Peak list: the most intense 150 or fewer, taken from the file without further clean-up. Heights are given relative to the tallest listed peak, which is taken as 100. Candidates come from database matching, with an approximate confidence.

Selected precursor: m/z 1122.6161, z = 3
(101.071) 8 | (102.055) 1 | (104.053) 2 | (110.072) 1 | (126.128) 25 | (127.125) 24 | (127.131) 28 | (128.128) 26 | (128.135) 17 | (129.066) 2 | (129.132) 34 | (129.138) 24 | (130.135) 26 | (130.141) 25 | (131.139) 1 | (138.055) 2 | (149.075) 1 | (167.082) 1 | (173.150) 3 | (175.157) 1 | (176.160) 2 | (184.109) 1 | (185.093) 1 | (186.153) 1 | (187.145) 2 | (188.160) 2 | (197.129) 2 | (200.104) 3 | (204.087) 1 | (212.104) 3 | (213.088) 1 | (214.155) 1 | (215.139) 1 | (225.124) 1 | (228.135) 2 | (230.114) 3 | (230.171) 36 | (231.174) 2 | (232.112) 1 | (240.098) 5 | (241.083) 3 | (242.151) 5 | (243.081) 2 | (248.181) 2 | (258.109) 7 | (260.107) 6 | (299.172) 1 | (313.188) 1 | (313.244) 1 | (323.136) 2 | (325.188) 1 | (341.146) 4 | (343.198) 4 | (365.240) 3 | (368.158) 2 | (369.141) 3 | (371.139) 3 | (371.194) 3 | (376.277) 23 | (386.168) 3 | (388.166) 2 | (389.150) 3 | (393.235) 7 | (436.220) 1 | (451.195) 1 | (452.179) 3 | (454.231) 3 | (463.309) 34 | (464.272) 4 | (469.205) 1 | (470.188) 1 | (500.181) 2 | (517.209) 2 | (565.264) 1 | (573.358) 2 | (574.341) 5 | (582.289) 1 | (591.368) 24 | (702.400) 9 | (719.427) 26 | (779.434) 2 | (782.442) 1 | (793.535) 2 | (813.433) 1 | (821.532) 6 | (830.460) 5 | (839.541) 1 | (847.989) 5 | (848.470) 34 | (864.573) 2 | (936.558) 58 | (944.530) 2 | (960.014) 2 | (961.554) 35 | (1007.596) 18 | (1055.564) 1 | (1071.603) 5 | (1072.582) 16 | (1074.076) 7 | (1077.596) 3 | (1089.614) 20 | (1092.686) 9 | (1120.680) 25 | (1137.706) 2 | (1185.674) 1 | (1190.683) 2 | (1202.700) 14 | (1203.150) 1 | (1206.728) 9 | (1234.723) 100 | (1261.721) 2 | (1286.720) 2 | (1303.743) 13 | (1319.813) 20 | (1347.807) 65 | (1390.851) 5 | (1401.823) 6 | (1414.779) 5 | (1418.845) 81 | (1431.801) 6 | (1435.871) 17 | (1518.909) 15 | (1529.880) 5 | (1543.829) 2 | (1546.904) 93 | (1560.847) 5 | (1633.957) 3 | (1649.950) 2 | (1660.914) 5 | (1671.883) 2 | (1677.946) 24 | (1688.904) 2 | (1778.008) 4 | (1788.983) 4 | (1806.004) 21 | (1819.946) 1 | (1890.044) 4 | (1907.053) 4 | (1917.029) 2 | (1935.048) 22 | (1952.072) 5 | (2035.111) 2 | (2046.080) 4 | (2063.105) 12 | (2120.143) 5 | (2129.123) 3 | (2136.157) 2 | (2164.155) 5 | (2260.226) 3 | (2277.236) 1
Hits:
#1 (+229.16)-YAK(+229.16)DALNLAQMQEQTLQLEQQSK(+229.16)	99%
Calculated monoisotopic mass: 3364.8269 Da; Cleavages seen: 22 of 22; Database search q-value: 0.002; Organism: Homo sapiens; Order not shown by the fragments: none
Identified fragments:
- y(1), 376.277
- y(2), 463.309
- y(3), 591.368
- y(4), 719.427
- y(5), 848.470
- y(6), 961.554
- y(7), 1089.614
- y(8), 1202.700
- y(9), 1303.743
- y(10), 1431.801
- y(11), 1560.847
- y(12), 1688.904
- y(13), 1819.946
- b(1), 393.235
- b(2), 464.272
- b(3), 821.532
- b(4), 936.558
- b(5), 1007.596
- b(6), 1120.680
- b(7), 1234.723
- b(8), 1347.807
- b(9), 1418.845
- b(10), 1546.904
- b(11), 1677.946
- b(12), 1806.004
- b(13), 1935.048
- b(14), 2063.105
- b(15), 2164.155
- b(16), 2277.236
- b(17)++, 1203.150
- y(3)-H2O, 573.358
- y(3)-NH3, 574.341
- y(4)-NH3, 702.400
- y(5)-H2O, 830.460
- y(6)-NH3, 944.530
- y(7)-H2O, 1071.603
- y(7)-NH3, 1072.582
- y(8)-NH3, 1185.674
- y(9)-NH3, 1286.720
- y(10)-NH3, 1414.779
- y(11)-NH3, 1543.829
- y(12)-NH3, 1671.883
- b(9)-NH3, 1401.823
- b(10)-NH3, 1529.880
- b(11)-NH3, 1660.914
- b(12)-NH3, 1788.983
- b(13)-H2O, 1917.029
- b(14)-NH3, 2046.080
- b(15)-NH3++, 1074.076
- b(16)-NH3, 2260.226
- a(1), 365.240
- a(3), 793.535
- a(6), 1092.686
- a(7), 1206.728
- a(8), 1319.813
- a(9), 1390.851
- a(10), 1518.909
- a(11), 1649.950
- a(12), 1778.008
- a(13), 1907.053
- a(14), 2035.111
- a(15), 2136.157
- internal TL-CO, 187.145
- internal TL-H2O, 197.129
- internal AQ, 200.104
- internal QT-H2O, 212.104
- internal LQ-CO, 214.155
- internal TL, 215.139
- internal LN, 228.135
- internal QT, 230.114
- internal QM-CO, 232.112
- internal QE-H2O, 240.098
- internal LQ, 242.151
- internal QE, 258.109
- internal QM, 260.107
- internal ALN, 299.172
- internal LAQ, 313.188
- internal QTL-H2O, 325.188
- internal QTL, 343.198
- internal QEQ-H2O, 368.158
- internal MQE-H2O, 371.139
- internal QLE, 371.194
- internal QEQ, 386.168
- internal QMQ, 388.166
- internal MQE, 389.150
- internal QMQE, 517.209
- imm Q, 101.071
- imm E, 102.055
- imm M, 104.053
- intact tag, 230.171
- reporter, 126.128
- reporter, 127.125
- reporter, 127.131
- reporter, 128.128
- reporter, 128.135
- reporter, 129.132
- reporter, 129.138
- reporter, 130.135
- reporter, 130.141
- reporter, 131.139
- intact tag isotope, 231.174

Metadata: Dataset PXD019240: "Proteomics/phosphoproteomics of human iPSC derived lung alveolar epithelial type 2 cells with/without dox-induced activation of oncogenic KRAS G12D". Derived from Homo sapiens. Recorded for this sample: strain: iPSC line with NKX2-1 GFP and SFTPC tdTomato reporters; material: iPSC-derived alveolar epithelial type 2 cells; genotype: doxycycline-inducible KRAS G12D in AAVS1; extract: whole proteome; tmt mix: doxycycline vs vehicle. Peptides were produced with trypsin as the protease. The experiment used Q Exactive HF-X as its mass spectrometer. Where isotope peaks gave a fragment's charge, it was converted to its singly charged m/z.